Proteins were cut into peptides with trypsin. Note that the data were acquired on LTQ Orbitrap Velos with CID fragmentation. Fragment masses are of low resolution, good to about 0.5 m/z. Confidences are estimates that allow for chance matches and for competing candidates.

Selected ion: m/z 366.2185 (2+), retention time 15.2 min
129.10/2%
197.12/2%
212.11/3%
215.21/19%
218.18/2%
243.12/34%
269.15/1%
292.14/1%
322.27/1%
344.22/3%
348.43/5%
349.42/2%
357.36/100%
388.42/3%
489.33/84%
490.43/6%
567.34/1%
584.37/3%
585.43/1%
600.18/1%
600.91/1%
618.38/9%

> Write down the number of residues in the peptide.
7 residues long.

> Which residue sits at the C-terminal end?
K, lysine.

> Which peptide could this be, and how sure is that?
LETAVAK
Certainty: confident

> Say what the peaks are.
y2	218.18
y4	388.42
y5	489.33
y6	618.38
b2	243.12
b3	344.22
y1-H2O	129.10
b6-H2O	567.34
a2	215.21
precursor-H2O 2+	357.36
y5 isotope	490.43